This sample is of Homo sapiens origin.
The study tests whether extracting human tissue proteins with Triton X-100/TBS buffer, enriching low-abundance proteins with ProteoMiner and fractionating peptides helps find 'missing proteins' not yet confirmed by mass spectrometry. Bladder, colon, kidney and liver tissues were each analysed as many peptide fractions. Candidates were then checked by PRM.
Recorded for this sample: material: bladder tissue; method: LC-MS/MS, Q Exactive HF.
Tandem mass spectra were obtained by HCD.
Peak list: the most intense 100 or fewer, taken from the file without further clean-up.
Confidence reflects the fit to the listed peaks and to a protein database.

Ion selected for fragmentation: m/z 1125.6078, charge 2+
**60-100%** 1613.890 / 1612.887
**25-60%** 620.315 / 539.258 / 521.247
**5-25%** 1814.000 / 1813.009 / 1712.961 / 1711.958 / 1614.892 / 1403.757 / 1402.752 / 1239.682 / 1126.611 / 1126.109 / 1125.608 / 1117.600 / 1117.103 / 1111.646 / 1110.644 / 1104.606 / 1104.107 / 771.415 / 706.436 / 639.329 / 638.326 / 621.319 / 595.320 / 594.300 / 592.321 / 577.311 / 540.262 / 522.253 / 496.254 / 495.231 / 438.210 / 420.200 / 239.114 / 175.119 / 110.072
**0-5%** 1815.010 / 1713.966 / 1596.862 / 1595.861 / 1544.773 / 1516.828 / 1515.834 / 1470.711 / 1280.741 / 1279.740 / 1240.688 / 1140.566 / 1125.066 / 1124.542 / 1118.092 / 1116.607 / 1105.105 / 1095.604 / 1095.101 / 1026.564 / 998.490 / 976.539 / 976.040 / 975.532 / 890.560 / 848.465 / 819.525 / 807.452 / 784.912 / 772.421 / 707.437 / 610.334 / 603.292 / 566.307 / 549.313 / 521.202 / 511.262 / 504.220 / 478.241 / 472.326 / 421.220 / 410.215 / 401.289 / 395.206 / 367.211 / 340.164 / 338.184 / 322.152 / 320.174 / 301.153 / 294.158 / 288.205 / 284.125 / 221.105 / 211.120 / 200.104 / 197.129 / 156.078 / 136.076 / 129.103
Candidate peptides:
- [+43.0058]-GVTHTVPIYEGYALPHAILR (prob. 0.99)
Modifications: carbamylation on the N-terminus | Formula: C104H160N28O28 | Bond coverage: 16 of 19 | Precursor neutral mass: 2249.201 Da
Peaks accounted for:
175.119 → y1
288.205 → y2
401.289 → y3
472.326 → y4
706.436 → y6
819.525 → y7
890.560 → y8
1110.644 → y10
1239.682 → y11
1402.752 → y12
1515.834 → y13
1612.887 → y14
1711.958 → y15
1813.009 → y16
975.532 → y17++
200.104 → b2
301.153 → b3
438.210 → b4
539.258 → b5
638.326 → b6
848.465 → b8
1140.566 → b10
1544.773 → b14
1595.861 → y14-NH3
420.200 → b4-H2O
521.247 → b5-H2O
620.315 → b6-H2O
410.215 → a4
511.262 → a5
610.334 → a6
1116.607 → parent-H2O++
1117.103 → parent-NH3++
1125.608 → parent++
197.129 → internal VP
211.120 → internal TH-CO
221.105 → internal TH-H2O
239.114 → internal TH
320.174 → internal VTH-H2O
322.152 → internal THT-H2O
338.184 → internal VTH
340.164 → internal THT
110.072 → H immonium
136.076 → Y immonium
522.253 → b5-H2O isotope
540.262 → b5 isotope
621.319 → b6-H2O isotope
639.329 → b6 isotope
707.437 → y6 isotope
976.040 → y17++ isotope
976.539 → y17++ 2nd isotope
1111.646 → y10 isotope
1117.600 → parent-NH3++ isotope
1118.092 → parent-NH3++ 2nd isotope
1126.109 → parent++ isotope
1126.611 → parent++ 2nd isotope
1240.688 → y11 isotope
1403.757 → y12 isotope
1516.828 → y13 isotope
1596.862 → y14-NH3 isotope
1613.890 → y14 isotope
1614.892 → y14 2nd isotope
1712.961 → y15 isotope
1713.966 → y15 2nd isotope
1814.000 → y16 isotope
1815.010 → y16 2nd isotope